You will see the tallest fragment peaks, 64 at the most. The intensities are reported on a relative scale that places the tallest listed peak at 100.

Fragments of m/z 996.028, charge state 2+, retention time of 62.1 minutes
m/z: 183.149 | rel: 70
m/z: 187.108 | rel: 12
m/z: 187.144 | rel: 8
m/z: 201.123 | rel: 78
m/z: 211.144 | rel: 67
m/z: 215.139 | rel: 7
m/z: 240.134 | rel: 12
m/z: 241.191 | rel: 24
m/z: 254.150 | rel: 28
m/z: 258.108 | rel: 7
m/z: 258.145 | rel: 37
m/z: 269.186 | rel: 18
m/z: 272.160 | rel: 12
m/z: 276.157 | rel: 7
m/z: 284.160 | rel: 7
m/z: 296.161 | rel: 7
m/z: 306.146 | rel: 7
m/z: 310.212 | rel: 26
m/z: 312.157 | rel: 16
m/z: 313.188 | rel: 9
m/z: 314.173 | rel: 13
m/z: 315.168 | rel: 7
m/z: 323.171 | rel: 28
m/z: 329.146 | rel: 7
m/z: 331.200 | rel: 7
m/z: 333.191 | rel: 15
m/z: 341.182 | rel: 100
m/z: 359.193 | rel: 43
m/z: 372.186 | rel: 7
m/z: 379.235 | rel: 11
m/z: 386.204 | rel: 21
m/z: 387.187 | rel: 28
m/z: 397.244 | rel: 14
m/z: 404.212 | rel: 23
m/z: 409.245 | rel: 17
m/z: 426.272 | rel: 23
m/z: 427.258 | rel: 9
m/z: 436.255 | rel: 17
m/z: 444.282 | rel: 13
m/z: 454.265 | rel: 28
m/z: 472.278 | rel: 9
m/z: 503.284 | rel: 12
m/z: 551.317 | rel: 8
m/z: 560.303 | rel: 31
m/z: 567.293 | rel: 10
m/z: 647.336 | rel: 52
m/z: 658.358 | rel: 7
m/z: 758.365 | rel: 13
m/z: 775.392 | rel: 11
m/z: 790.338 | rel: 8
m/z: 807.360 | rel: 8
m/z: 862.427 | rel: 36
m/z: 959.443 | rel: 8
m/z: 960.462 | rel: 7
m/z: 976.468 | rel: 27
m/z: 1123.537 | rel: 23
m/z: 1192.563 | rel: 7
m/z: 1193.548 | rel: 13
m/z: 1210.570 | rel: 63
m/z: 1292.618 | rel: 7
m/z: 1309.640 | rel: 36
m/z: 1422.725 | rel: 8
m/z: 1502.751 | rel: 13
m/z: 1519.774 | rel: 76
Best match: SLGTLPIVSFNSQSGVQEK 99%
Modified residues: none; Protein match: adenylate cyclase (LMXM_05_0050, E9AKA9); Species: Leishmania mexicana
Peak labels:
m/z: 183.149 | rel: 70 | id: internal-LP-CO
m/z: 187.108 | rel: 12 | id: internal-VS
m/z: 187.144 | rel: 8 | id: internal-TL-CO
m/z: 201.123 | rel: 78 | id: b2+
m/z: 211.144 | rel: 67 | id: internal-LP
m/z: 215.139 | rel: 7 | id: internal-TL
m/z: 240.134 | rel: 12 | id: b3-H2O+
m/z: 241.191 | rel: 24 | id: ?
m/z: 254.150 | rel: 28 | id: internal-LGT-H2O
m/z: 258.108 | rel: 7 | id: internal-QE
m/z: 258.145 | rel: 37 | id: b3+
m/z: 269.186 | rel: 18 | id: ?
m/z: 272.160 | rel: 12 | id: internal-LGT
m/z: 276.157 | rel: 7 | id: y2+
m/z: 284.160 | rel: 7 | id: ?
m/z: 296.161 | rel: 7 | id: ?
m/z: 306.146 | rel: 7 | id: ?
m/z: 310.212 | rel: 26 | id: internal-PIV
m/z: 312.157 | rel: 16 | id: ?
m/z: 313.188 | rel: 9 | id: ?
m/z: 314.173 | rel: 13 | id: ?
m/z: 315.168 | rel: 7 | id: ?
m/z: 323.171 | rel: 28 | id: ?
m/z: 329.146 | rel: 7 | id: ?
m/z: 331.200 | rel: 7 | id: a4+
m/z: 333.191 | rel: 15 | id: ?
m/z: 341.182 | rel: 100 | id: b4-H2O+
m/z: 359.193 | rel: 43 | id: b4+
m/z: 372.186 | rel: 7 | id: internal-QSGV
m/z: 379.235 | rel: 11 | id: ?
m/z: 386.204 | rel: 21 | id: y3-H2O+
m/z: 387.187 | rel: 28 | id: y3-NH3+
m/z: 397.244 | rel: 14 | id: internal-PIVS
m/z: 404.212 | rel: 23 | id: y3+
m/z: 409.245 | rel: 17 | id: ?
m/z: 426.272 | rel: 23 | id: ?
m/z: 427.258 | rel: 9 | id: ?
m/z: 436.255 | rel: 17 | id: ?
m/z: 444.282 | rel: 13 | id: a5+
m/z: 454.265 | rel: 28 | id: b5-H2O+
m/z: 472.278 | rel: 9 | id: b5+
m/z: 503.284 | rel: 12 | id: y4+
m/z: 551.317 | rel: 8 | id: b6-H2O+
m/z: 560.303 | rel: 31 | id: y5+
m/z: 567.293 | rel: 10 | id: ?
m/z: 647.336 | rel: 52 | id: y6+
m/z: 658.358 | rel: 7 | id: internal-PIVSFN
m/z: 758.365 | rel: 13 | id: y7-NH3+
m/z: 775.392 | rel: 11 | id: y7+
m/z: 790.338 | rel: 8 | id: ?
m/z: 807.360 | rel: 8 | id: ?
m/z: 862.427 | rel: 36 | id: y8+
m/z: 959.443 | rel: 8 | id: y9-NH3+
m/z: 960.462 | rel: 7 | id: ?
m/z: 976.468 | rel: 27 | id: y9+
m/z: 1123.537 | rel: 23 | id: y10+
m/z: 1192.563 | rel: 7 | id: y11-H2O+
m/z: 1193.548 | rel: 13 | id: y11-NH3+
m/z: 1210.570 | rel: 63 | id: y11+
m/z: 1292.618 | rel: 7 | id: y12-NH3+
m/z: 1309.640 | rel: 36 | id: y12+
m/z: 1422.725 | rel: 8 | id: y13+
m/z: 1502.751 | rel: 13 | id: y14-NH3+
m/z: 1519.774 | rel: 76 | id: y14+

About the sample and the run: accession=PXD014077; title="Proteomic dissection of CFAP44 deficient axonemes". Organism(s): Leishmania mexicana MHOM/GT/2001/U1103. Promastigotes extracted with 1% octylglucoside, then 1M NaCl; flagellar skeletons purified by sucrose gradient centrifugation; FASP tryptic digestion; LC-MS/MS on Q Exactive; label-free quantitation (SINQ). Sample conditions: strain: MHOM/GT/2001/U1103 Cas9 T7; material: flagellar skeletons (axonemes) of promastigotes; genotype: parental (Cas9 T7); extract: detergent- and salt-insoluble flagellar skeleton fraction. Digestion enzyme: trypsin. Note that the data were acquired on Q Exactive with HCD fragmentation.